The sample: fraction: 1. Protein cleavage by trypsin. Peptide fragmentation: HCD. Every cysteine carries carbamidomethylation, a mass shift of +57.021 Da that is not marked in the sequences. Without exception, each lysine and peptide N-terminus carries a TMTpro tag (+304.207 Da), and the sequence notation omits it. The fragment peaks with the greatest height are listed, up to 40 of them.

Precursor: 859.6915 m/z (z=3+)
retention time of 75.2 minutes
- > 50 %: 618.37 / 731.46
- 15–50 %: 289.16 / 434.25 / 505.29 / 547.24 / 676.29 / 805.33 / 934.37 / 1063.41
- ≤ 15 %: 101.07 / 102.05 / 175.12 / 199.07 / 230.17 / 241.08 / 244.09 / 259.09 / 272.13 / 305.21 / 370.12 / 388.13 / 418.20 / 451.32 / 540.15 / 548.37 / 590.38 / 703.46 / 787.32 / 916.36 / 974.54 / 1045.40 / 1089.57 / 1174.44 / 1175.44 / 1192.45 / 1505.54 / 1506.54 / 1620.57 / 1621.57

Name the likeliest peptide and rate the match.
EALIQDDS(+79.97)EEEEEEEENR (0.99)

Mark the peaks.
[(101.07, "immonium Q"), (102.05, "immonium E"), (175.12, "y1"), (241.08, "EE-H2O internal"), (244.09, "QD internal"), (259.09, "EE internal"), (272.13, "y2-NH3"), (289.16, "y2"), (305.21, "whole tag"), (370.12, "EEE-H2O internal"), (388.13, "EEE internal"), (418.20, "y3"), (434.25, "b1"), (505.29, "b2"), (547.24, "y4"), (590.38, "a3"), (618.37, "b3"), (676.29, "y5"), (703.46, "a4"), (731.46, "b4"), (787.32, "y6-H2O"), (805.33, "y6"), (916.36, "y7-H2O"), (934.37, "y7"), (974.54, "b6"), (1045.40, "y8-H2O"), (1063.41, "y8"), (1089.57, "b7"), (1174.44, "y9-H2O"), (1175.44, "y9-H2O+i"), (1192.45, "y9"), (1505.54, "y12-H3PO4"), (1506.54, "y12-H3PO4+i"), (1620.57, "y13-H3PO4"), (1621.57, "y13-H3PO4+i")]

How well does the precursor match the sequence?
The calculated value is m/z 859.6943, and the resulting error is -3.3 ppm.

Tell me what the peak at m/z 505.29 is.
For m/z 505.29, the assignment is b2: the first 2 residues (EA), charge 1+.

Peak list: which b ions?
b1, b2, b3, b4, b6 and b7.